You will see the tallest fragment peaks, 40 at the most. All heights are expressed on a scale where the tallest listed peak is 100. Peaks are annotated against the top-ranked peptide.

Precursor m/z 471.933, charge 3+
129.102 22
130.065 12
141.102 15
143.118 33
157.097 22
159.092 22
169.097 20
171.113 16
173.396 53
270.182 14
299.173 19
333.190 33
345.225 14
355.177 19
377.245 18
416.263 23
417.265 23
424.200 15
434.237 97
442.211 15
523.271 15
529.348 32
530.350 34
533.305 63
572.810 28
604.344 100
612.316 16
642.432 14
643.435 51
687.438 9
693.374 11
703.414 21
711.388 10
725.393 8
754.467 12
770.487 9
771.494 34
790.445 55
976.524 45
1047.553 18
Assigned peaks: [(333.19, "y3"), (434.24, "y4"), (533.31, "y5"), (604.34, "y6"), (703.41, "y7"), (790.45, "y8"), (976.52, "y9"), (1047.55, "y10"), (572.81, "y11++"), (157.10, "b2"), (270.18, "b3"), (711.39, "b7"), (693.37, "b7-H2O"), (129.10, "a2"), (141.10, "internal PA-CO"), (169.10, "internal PA"), (355.18, "internal PAW"), (442.21, "internal PAWS"), (612.32, "internal PAWSVA"), (159.09, "immonium W")]
Assignment: GVIPAWSVAVTGTR (0.99)
Elemental formula: C64H104N18O18; Monoisotopic mass: 1412.7776 Da; Cleavages seen: 10 of 13; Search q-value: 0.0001; Source protein: 2,3,4,5-tetrahydropyridine-2,6-dicarboxylate N-succinyltransferase (dapD, A0A0D8FWR3); Precursor neutral mass: 1412.777 Da; Order taken from the database: G1-V2, G12-R14
Apparently also in the isolation window: GLQLLAGLR, charge 2, m/z 470.80; its peaks: b2 171.11, b3 299.17, y3 345.23, y4 416.26, y5 529.35, y6 642.43, y7 770.49

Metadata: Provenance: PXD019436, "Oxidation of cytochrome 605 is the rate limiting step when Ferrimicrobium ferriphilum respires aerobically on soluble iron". The analysed material came from Ferrimicrobium acidiphilum DSM 19497. Digestion protease: trypsin. Instrument used: Orbitrap Fusion. Fragmentation used: HCD.